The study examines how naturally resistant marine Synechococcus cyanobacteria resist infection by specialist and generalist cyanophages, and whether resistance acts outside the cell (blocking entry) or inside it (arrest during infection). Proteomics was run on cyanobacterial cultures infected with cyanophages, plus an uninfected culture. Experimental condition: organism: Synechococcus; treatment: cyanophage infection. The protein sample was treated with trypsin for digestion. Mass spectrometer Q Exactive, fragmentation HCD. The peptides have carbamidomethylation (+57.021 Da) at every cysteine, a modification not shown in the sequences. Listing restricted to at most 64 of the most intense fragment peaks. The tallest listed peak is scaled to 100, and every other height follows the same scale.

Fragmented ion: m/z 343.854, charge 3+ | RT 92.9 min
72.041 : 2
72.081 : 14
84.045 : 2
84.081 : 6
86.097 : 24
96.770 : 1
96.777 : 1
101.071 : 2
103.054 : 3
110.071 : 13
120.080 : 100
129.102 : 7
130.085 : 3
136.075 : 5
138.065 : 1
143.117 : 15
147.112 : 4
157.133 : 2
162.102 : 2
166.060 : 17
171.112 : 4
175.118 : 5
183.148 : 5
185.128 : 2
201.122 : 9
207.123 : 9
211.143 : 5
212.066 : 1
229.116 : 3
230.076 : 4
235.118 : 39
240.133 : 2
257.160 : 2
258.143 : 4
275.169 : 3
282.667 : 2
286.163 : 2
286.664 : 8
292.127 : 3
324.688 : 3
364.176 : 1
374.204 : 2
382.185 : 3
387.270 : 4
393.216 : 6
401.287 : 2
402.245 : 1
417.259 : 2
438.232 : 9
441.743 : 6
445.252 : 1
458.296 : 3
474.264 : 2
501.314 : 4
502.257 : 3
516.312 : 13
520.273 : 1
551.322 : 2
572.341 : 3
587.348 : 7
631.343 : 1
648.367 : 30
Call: FPHPIYQK (prob. 99%)
Formula: C51H72N12O11 | Intensity explained: 67%
Assigned peaks: 84.045 (imm(Q-NH3)) | 84.081 (imm(K-NH3)) | 86.097 (imm(L/I)) | 101.071 (imm(Q)) | 110.071 (imm(H)) | 120.080 (imm(F)) | 129.102 (y1-H2O+) | 130.085 (y1-NH3+) | 136.075 (imm(Y)) | 147.112 (y1+) | 183.148 (internal-PI-CO) | 207.123 (internal-PH-CO) | 211.143 (internal-PI) | 235.118 (internal-PH) | 257.160 (y2-H2O+) | 258.143 (y2-NH3+) | 275.169 (y2+) | 292.127 (internal-YQ) | 324.688 (y5++) | 364.176 (b3-H2O+) | 374.204 (internal-PIY) | 382.185 (b3+) | 393.216 (y6++) | 438.232 (y3+) | 441.743 (y7++) | 445.252 (internal-PHPI) | 631.343 (y5-NH3+) | 648.367 (y5+)